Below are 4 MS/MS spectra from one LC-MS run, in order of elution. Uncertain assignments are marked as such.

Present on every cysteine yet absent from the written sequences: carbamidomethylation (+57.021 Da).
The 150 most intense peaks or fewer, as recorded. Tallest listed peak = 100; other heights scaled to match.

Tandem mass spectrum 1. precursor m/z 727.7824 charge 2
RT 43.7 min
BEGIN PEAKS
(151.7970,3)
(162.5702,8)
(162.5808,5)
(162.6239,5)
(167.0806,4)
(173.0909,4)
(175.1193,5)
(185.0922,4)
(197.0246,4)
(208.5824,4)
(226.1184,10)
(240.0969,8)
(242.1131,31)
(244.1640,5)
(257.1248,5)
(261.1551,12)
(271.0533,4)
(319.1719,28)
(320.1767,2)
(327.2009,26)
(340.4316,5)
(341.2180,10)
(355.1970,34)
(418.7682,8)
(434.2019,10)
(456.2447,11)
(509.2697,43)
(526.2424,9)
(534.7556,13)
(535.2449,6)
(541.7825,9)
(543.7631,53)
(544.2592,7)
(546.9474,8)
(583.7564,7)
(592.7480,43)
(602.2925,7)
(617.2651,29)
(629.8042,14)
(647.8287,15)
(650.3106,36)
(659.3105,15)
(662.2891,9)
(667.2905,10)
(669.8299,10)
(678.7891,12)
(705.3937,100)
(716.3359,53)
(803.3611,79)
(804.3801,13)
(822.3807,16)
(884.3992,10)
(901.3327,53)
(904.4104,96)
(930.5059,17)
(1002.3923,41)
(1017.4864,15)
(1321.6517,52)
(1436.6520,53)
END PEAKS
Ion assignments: 173.0909: b2, 175.1193: y1, 242.1131: b3-H3PO4, 319.1719: y3, 320.1767: y3 isotope, 355.1970: b4-H3PO4, 434.2019: y4, 456.2447: b5-H3PO4, 592.7480: y12-H3PO4 2+, 602.2925: y6-H3PO4, 659.3105: y7-H3PO4, 678.7891: precursor-H3PO4 2+, 716.3359: y8-H3PO4, 803.3611: y9-H3PO4, 901.3327: y9, 904.4104: y10-H3PO4, 1002.3923: y10, 1017.4864: y11-H3PO4
Interpretation: TAS(+79.97)LTSGGS(+79.97)VDGSR
Confidence in the match: fairly confident, 90%
Other candidates: T(+79.97)ASLTSGGS(+79.97)VDGSR - doubtful, 10%
The peaks do not settle the modification site.

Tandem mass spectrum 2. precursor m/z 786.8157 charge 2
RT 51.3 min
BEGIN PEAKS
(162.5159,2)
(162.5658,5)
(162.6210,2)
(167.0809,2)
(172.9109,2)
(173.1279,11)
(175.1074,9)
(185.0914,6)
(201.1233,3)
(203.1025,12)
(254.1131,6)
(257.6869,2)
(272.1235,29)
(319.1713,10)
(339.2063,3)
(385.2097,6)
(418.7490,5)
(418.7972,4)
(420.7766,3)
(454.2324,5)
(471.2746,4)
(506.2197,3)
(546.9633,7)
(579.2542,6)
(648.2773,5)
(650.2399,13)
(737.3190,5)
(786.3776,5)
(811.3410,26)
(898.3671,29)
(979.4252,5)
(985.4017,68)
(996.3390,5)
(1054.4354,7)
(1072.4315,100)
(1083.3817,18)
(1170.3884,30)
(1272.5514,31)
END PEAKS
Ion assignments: 173.1279: internal SL-CO, 175.1074: a2, 185.0914: b2-H2O, 201.1233: internal SL, 203.1025: b2, 272.1235: b3-H2O, 319.1713: y3, 385.2097: b4-H2O, 579.2542: y5, 648.2773: y6-H3PO4, 811.3410: y7-H3PO4, 898.3671: y8-H3PO4, 985.4017: y9-H3PO4, 996.3390: y8, 1072.4315: y10-H3PO4, 1083.3817: y9, 1272.5514: y12-H3PO4
Interpretation: TTSLSSSYS(+79.97)MEGSR
Confidence in the match: confident, 98%

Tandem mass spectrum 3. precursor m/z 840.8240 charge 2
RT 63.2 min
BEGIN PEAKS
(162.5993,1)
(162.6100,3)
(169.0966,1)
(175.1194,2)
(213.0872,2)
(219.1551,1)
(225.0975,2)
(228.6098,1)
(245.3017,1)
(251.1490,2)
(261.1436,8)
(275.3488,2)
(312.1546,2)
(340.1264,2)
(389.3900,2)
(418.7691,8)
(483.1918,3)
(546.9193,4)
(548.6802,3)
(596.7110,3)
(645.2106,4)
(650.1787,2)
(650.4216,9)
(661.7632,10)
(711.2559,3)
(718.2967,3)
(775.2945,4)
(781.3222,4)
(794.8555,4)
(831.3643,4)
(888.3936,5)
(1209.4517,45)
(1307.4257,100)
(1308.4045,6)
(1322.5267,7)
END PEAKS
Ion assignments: 251.1490: b2, 261.1436: y2, 483.1918: b8-H3PO4 2+, 645.2106: b10-H2O 2+, 661.7632: b11-H3PO4 2+, 781.3222: b6, 1209.4517: b10-H3PO4, 1307.4257: b10, 1322.5267: b11-H3PO4
Interpretation: IHYHDDS(+79.97)DEDLLE
Confidence in the match: confident, 99%

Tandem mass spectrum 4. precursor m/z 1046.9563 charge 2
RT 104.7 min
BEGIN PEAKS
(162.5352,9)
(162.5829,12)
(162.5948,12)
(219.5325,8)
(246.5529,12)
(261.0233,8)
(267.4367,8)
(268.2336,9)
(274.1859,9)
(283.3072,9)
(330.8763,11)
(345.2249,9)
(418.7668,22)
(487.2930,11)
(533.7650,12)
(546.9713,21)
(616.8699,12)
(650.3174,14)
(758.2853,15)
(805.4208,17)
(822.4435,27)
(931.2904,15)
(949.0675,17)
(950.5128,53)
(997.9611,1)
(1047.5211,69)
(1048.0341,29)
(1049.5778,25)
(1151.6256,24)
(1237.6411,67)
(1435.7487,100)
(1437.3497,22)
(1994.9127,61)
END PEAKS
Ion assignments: 274.1859: y2, 345.2249: y3, 487.2930: y5, 758.2853: b8-H3PO4, 805.4208: y8-NH3, 822.4435: y8, 950.5128: y9, 997.9611: precursor-H3PO4 2+, 1049.5778: y10, 1237.6411: y12, 1435.7487: y14
Interpretation: GSDCAS(+79.97)PTSTVQTSFAAAVR
Confidence in the match: leaning, 70%
Other candidates: GS(+79.97)DCASPTSTVQTSFAAAVR - doubtful, 20%
The peaks do not settle the modification site.

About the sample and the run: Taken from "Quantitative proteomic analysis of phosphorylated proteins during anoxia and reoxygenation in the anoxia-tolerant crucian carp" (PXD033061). The sample was taken from Carassius carassius. The study asks how protein phosphorylation in the brain and liver of the anoxia-tolerant crucian carp changes during anoxia and reoxygenation. Fish were kept 5 days in normoxia, 5 days in anoxia, or 5 days in anoxia followed by 1 day of reoxygenation, and phosphopeptides were quantified label-free. This deposit holds only brain runs. Sample conditions: material: brain; extract: phosphopeptides (TiO2 enrichment). Digestion protease: trypsin. Mass spectrometer used: Q Exactive.